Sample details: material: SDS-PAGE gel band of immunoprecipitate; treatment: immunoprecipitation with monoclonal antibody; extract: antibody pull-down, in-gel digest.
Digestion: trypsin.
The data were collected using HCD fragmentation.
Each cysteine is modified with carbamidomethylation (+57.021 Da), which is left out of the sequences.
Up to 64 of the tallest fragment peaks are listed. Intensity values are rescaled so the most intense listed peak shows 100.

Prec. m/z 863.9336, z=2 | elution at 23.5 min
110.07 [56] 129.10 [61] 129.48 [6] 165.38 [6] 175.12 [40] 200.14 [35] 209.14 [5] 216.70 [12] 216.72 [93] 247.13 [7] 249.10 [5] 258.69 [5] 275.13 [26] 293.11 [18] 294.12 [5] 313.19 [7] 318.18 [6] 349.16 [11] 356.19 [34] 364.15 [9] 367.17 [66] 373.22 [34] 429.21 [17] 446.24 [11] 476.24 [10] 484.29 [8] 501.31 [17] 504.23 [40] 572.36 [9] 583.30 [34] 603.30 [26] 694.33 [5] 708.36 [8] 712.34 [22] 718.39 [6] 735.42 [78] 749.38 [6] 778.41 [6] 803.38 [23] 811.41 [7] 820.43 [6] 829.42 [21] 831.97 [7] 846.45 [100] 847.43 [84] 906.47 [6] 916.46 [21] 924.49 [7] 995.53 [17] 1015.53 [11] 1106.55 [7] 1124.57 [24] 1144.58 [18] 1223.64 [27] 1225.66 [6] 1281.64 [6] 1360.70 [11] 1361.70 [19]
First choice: TQHHVEALVEHQNGK
Confidence in the match: very strong, 99%
Alternatives: none found
Modified residues: none; Molecular formula: C73H115N25O24; Precursor error: -1.2 ppm; Intensity explained: 43%; Backbone bonds with an ion: 11 of 14; Species: Homo sapiens
Identified fragments:
110.07 [56](imm H) 129.10 [61](y1-H2O) 129.48 [6](unassigned) 165.38 [6](unassigned) 175.12 [40](unassigned) 200.14 [35](unassigned) 209.14 [5](unassigned) 216.70 [12](unassigned) 216.72 [93](unassigned) 247.13 [7](unassigned) 249.10 [5](unassigned) 258.69 [5](unassigned) 275.13 [26](unassigned) 293.11 [18](unassigned) 294.12 [5](unassigned) 313.19 [7](unassigned) 318.18 [6](y3) 349.16 [11](b3-H2O) 356.19 [34](unassigned) 364.15 [9](unassigned) 367.17 [66](b3) 373.22 [34](unassigned) 429.21 [17](y4-NH3) 446.24 [11](y4) 476.24 [10](a4) 484.29 [8](unassigned) 501.31 [17](unassigned) 504.23 [40](b4) 572.36 [9](unassigned) 583.30 [34](y5) 603.30 [26](b5) 694.33 [5](y6-H2O) 708.36 [8](unassigned) 712.34 [22](y6) 718.39 [6](unassigned) 735.42 [78](unassigned) 749.38 [6](y13++) 778.41 [6](unassigned) 803.38 [23](b7) 811.41 [7](y7) 820.43 [6](unassigned) 829.42 [21](unassigned) 831.97 [7](unassigned) 846.45 [100](unassigned) 847.43 [84](unassigned) 906.47 [6](y8-H2O) 916.46 [21](b8) 924.49 [7](y8) 995.53 [17](y9) 1015.53 [11](b9) 1106.55 [7](unassigned) 1124.57 [24](y10) 1144.58 [18](b10) 1223.64 [27](y11) 1225.66 [6](unassigned) 1281.64 [6](b11) 1360.70 [11](y12) 1361.70 [19](unassigned)